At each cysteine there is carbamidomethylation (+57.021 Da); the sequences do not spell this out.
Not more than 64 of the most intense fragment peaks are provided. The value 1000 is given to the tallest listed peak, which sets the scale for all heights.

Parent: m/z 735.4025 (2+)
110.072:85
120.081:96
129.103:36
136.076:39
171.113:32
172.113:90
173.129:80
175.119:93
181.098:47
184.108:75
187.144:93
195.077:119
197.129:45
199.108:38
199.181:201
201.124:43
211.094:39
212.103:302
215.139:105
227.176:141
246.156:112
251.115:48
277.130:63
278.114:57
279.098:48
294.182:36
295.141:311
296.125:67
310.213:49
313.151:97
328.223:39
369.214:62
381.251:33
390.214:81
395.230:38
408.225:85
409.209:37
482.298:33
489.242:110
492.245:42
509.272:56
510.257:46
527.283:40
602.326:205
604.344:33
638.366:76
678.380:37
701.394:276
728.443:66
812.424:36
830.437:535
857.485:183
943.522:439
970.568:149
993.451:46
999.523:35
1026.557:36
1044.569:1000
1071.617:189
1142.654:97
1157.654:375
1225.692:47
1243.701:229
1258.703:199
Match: NPTLTLEVLNEAR
Estimated confidence: 0.99
PTMs: none | Bond coverage: 11 of 12 | Protein: Protein-glutamine gamma-glutamyltransferase E (TGM3, Q08188) | Protein positions: 594-606 | Taxon: Homo sapiens | Observed mass: 1468.790 Da | Order not shown by the fragments: N10-E11
What each peak is:
171.113 internal PT-CO
175.119 y1
181.098 internal PT-H2O
184.108 a2
187.144 internal TL-CO
195.077 b2-NH3
197.129 internal TL-H2O
199.108 internal PT
212.103 b2
215.139 internal TL
246.156 y2
295.141 b3-H2O
296.125 b3-NH3
313.151 b3
408.225 b4-H2O
409.209 b4-NH3
489.242 y4
509.272 b5-H2O
510.257 b5-NH3
527.283 b5
602.326 y5
678.380 y12++
701.394 y6
812.424 y7-H2O
830.437 y7
943.522 y8
1026.557 y9-H2O
1044.569 y9
1157.654 y10
1258.703 y11
Probably co-isolated: ILTATIENNRVIL (2+), giving b2 227.176, b3 328.223, y6 728.443, y7 857.485, y8 970.568, y9 1071.617, y10 1142.654, b11 1225.692, y11 1243.701

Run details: Species of origin: Homo sapiens. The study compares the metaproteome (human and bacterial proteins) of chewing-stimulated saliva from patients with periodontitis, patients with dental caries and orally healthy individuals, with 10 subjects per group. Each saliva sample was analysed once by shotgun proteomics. The sample: material: stimulated saliva; extract: LysC and trypsin digest; method: nano-LC C18 reversed phase, Q Exactive HF, top12 DDA HCD. Fragmented by HCD.